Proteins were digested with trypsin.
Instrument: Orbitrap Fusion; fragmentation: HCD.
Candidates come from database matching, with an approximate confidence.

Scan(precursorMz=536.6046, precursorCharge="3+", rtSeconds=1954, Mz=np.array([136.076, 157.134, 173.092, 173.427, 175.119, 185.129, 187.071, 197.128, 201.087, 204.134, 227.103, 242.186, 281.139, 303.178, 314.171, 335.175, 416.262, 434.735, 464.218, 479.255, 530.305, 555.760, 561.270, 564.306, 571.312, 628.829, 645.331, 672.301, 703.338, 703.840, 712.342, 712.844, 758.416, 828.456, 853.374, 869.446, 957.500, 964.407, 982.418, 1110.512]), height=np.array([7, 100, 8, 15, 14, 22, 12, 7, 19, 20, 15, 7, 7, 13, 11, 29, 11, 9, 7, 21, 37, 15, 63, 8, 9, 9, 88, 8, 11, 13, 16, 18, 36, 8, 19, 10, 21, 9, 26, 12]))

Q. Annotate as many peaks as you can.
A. y2 +GK = 204.134, y3 +M = 335.175, y4 +E = 464.218, y5 +P = 561.270, y5(2+) = 281.139, y7 +YE = 853.374, y8 +E = 982.418, y9 +K = 1110.512, y9(2+) = 555.760, y12(2+) +EAL = 712.342, b2 +AI = 185.129, b3 +E = 314.171, y6-H2O = 672.301, y8-H2O = 964.407, y12-H2O(2+) = 703.338, a2 = 157.134, int(EA-CO) = 173.092, int(EA) = 201.087, int(EP) = 227.103, int(LK) = 242.186, immonium Y = 136.076, y12-H2O(2+) 13C = 703.840, y12(2+) 13C = 712.844

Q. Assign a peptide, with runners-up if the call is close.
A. AIEALKEYEPEMGK [very strong]